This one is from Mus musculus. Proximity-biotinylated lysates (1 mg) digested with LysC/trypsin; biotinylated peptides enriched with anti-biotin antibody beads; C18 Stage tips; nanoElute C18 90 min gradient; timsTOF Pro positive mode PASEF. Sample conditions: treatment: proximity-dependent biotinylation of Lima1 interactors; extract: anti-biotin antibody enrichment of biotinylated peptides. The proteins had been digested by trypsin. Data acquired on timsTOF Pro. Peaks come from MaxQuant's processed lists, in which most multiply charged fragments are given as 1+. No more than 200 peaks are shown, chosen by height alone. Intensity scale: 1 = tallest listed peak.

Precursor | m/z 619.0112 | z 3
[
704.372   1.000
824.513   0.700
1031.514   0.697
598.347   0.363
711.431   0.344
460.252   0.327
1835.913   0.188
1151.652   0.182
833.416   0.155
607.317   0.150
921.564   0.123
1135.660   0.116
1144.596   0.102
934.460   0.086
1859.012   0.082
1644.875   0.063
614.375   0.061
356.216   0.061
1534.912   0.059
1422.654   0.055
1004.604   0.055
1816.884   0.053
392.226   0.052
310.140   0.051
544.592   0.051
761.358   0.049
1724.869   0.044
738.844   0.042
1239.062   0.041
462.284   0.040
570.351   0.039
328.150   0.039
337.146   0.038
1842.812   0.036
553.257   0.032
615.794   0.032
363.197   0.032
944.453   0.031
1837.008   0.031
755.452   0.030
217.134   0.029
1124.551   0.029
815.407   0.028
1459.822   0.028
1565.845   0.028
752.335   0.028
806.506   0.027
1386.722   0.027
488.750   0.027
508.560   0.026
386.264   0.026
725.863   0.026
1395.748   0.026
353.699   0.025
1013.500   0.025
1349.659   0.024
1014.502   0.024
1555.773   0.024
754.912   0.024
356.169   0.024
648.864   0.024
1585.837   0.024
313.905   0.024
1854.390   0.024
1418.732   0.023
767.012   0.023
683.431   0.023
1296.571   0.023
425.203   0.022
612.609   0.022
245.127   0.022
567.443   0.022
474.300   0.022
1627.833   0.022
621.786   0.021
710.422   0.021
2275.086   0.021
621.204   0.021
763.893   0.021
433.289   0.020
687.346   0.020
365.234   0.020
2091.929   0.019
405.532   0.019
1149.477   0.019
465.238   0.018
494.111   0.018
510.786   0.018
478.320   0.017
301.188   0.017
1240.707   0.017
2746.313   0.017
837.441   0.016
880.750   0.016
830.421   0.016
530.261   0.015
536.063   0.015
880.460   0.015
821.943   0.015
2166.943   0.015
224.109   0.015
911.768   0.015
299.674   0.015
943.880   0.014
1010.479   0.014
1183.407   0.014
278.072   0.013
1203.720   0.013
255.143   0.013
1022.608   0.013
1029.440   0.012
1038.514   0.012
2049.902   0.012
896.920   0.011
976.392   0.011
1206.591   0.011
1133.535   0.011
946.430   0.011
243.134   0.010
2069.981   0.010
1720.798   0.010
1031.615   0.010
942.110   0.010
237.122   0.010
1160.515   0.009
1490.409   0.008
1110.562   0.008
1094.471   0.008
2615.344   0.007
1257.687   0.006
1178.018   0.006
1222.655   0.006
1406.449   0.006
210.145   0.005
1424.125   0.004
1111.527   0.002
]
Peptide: PLHLHIIPTEPFPTSR
Conf.: 0.99
PTMs: none
Calculated mass: 1854.0152 Da
Explained intensity: 65%
Backbone bonds with an ion: 10 of 15
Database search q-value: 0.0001
From protein: RNA helicase aquarius (Aqr, Q8CFQ3)
Location: 1331-1346
Taxon: Mus musculus
Precursor neutral mass: 1854.012 Da
Peak labels: 704.372: y6, 824.513: b7, 1031.514: y9, 598.347: b5, 711.431: b6, 460.252: y4, 1151.652: b10, 833.416: y7, 607.317: y5, 921.564: b8, 1144.596: y10, 934.460: y8, 1644.875: y14, 356.216: b6²⁺, 1004.604: b9-H2O, 310.140: int PTE-H2O, 570.351: a5, 328.150: int PTE, 363.197: y3, 815.407: y7-H2O, 806.506: b7-H2O, 1013.500: y9-H2O, 1014.502: y9-H2O+i, 683.431: a6, 425.203: int PTEP, 245.127: y2-NH3, 687.346: y6-NH3, 530.261: int PFPTS, 299.674: b5²⁺, 1022.608: b9, 1257.687: y11